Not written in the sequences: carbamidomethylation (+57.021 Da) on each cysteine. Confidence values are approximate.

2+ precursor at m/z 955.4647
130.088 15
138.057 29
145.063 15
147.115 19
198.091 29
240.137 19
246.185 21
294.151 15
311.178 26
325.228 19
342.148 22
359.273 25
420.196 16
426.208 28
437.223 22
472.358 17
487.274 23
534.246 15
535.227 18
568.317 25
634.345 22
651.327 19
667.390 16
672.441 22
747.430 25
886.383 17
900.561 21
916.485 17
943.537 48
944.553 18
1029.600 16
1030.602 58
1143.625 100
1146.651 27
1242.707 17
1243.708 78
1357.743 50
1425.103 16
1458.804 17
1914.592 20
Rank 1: GSS[+79.9663]QLDVNEEVEALIVK
Probability: 90%
Close rivals: GS[+79.9663]SQLDVNEEVEALIVK (5%)
Same sequence; the site is what is uncertain.
PTMs: phosphorylation on S3 | Elemental formula: C78H133N20O33P | Monoisotopic mass: 1908.9082 Da | Cleavages seen: 10 of 16 | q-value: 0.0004 | Taxon: Mus musculus | Neutral mass: 1908.915 Da | Residues whose order the peaks leave open: G1-S2, S3-L5, V7-N8, E10-V11, E12-A13
Matched peaks (first sequence):
1357.743,y12
359.273,y3
672.441,y6
342.148,b4-H3PO4
246.185,y2
900.561,y8
147.115,y1
472.358,y4
1242.707,y11
1029.600,y9
145.063,b2
130.088,y1-NH3

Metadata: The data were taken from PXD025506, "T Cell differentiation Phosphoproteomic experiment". The analysed material came from Mus musculus. The protein sample was treated with trypsin for digestion. Analysis was carried out on Q Exactive HF.